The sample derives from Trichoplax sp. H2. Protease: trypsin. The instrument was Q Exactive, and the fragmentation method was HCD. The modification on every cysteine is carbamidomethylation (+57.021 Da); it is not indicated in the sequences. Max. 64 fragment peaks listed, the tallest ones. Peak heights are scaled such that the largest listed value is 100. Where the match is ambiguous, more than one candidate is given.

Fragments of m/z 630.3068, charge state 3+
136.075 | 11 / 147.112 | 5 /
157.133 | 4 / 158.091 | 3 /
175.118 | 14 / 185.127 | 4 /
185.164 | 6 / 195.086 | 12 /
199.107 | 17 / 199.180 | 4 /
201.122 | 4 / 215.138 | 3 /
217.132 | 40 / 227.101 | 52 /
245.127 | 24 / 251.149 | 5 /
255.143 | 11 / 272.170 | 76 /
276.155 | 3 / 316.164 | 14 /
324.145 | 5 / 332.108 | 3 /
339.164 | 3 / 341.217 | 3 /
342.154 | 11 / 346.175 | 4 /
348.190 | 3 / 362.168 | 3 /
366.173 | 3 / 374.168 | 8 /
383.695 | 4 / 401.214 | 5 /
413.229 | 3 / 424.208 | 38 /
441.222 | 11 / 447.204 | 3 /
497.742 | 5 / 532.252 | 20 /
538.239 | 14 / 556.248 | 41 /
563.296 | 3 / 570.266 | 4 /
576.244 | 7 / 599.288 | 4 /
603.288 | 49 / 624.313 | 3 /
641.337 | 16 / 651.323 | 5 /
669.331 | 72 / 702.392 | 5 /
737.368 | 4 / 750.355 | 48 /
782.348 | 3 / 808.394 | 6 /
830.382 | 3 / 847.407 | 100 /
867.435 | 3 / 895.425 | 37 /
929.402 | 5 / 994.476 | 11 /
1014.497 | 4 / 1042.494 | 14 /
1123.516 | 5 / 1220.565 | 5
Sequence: HGFVDIPEFPFAMEPR (0.99)
Modifications: none
Precursor error: +0.4 ppm
Bond coverage: 14 of 15
From protein: Hcy-binding domain-containing protein (TRIADDRAFT_63717, B3RR63)
Position in protein: 249-264
Measured neutral mass: 1887.899 Da
Stretches of unproven order: H1-G2
Peak identities: 158.09: y1-NH3, 175.12: y1, 195.09: b2, 199.11: PE-CO internal, 217.13: FP-CO internal, 227.10: PE internal, 245.13: FP internal, 255.14: y2-NH3, 272.17: y2, 316.16: PFA internal, 324.15: b3-H2O, 342.15: b3, 362.17: FVD internal, 374.17: PEF internal, 383.70: b7++, 401.21: y3, 413.23: a4, 424.21: y7++, 441.22: b4, 447.20: PFAM internal, 497.74: y8++, 532.25: y4, 538.24: b5-H2O, 556.25: b5, 576.24: PFAME internal, 603.29: y5, 641.34: a6, 651.32: b6-H2O, 669.33: b6, 750.36: y6, 830.38: y7-NH3, 847.41: y7, 867.44: a8, 895.43: b8, 994.48: y8, 1014.50: a9, 1042.49: b9, 1123.52: y9, 1220.57: y10